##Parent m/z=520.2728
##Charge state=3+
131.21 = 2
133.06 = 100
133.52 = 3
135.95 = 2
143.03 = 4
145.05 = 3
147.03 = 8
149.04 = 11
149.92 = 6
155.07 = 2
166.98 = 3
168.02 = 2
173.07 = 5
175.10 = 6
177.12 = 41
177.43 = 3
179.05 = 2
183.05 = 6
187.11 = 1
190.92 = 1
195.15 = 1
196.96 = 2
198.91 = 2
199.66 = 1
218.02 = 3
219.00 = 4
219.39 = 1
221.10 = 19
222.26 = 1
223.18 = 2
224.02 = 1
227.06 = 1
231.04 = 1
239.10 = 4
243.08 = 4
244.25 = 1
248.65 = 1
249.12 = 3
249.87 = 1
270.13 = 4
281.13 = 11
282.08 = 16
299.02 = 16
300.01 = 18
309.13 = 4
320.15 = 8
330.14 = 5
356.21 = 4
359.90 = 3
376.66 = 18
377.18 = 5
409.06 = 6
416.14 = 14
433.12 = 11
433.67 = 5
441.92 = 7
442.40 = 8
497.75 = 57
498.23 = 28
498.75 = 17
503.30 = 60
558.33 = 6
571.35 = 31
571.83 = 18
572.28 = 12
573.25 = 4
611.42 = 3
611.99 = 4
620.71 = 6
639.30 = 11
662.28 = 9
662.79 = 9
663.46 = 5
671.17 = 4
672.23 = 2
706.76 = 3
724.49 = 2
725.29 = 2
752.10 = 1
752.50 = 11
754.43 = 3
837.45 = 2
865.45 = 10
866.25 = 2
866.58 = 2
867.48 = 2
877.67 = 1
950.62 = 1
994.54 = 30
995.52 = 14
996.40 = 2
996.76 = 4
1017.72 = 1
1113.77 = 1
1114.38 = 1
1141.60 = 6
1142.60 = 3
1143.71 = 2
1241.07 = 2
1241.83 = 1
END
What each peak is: y2 = 147.03; y3 = 218.02; b3 = 409.06; b5 = 639.30; b5^2 = 320.15; b6 = 752.50; b6^2 = 376.66; b7 = 865.45; b7^2 = 433.12; b8 = 994.54; b8^2 = 497.75; b9 = 1141.60; b9^2 = 571.35; b11-H2O^2 = 662.28; b8 13C = 995.52; b9 13C = 1142.60
Assignment: RDHMVLLEFVTAAG, 99%
Formula: C69H111N19O20S | Monoisotopic mass: 1557.7973 Da | Explained intensity: 29% | Bond coverage: 8 of 13 | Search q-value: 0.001 | Source protein: Green fluorescent protein (GFP, P42212) | Residues: 215-228 | Organism: Aequorea victoria | Observed mass: 1557.797 Da | Peptide ends: one end was not made by the enzyme | Order not fixed by the main ion series: R1-H3, M4-V5, V10-T11, A13-G14

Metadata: Taxon: Arabidopsis thaliana. Conditions of this sample: material: seedlings (2-week-old); extract: anti-GFP immunoprecipitate. The peptides come from proteins digested with trypsin. Which instrument? Orbitrap Fusion. Fragment m/z values are accurate only to about 0.5.